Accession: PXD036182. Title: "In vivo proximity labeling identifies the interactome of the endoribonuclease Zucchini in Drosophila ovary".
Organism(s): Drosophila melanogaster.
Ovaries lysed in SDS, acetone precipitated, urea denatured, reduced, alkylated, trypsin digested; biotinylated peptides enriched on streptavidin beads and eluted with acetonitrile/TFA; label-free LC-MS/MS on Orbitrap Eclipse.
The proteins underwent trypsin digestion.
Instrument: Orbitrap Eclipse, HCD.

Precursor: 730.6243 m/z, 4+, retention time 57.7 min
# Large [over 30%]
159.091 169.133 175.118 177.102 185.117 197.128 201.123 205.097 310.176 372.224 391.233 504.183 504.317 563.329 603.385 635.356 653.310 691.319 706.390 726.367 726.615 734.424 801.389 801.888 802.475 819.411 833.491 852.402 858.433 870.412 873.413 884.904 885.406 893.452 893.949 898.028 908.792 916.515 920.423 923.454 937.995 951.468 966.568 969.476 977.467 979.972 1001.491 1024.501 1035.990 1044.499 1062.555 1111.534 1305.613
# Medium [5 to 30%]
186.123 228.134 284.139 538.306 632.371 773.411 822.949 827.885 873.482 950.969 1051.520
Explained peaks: 734.42 is b7, 603.39 is b6, 310.18 is y2, 979.97 is y15^2, 873.41 is y13^2, 197.13 is b2, 706.39 is y5, 159.09 is Imm-W, 504.32 is int. PPPVI, 169.13 is a2, 726.37 is precursor-NH3^4, 833.49 is b8, 635.36 is int. PPPVIM, 391.23 is b4, 726.62 is precursor-NH3^4 13C, 538.31 is int. PPVIM
Top hit: VPPPVIMVQNVNFRYNDETPWIYK (0.90)
Formula: C137H203N33O36S | Error: -3.7 ppm | Share of listed intensity explained: 29% | Bonds covered: 9 of 23 | Precursor neutral mass: 2918.468 Da | Order taken from the database: V1-P2, V5-I6, N10-V11, N12-T19, P20-I22, Y23-K24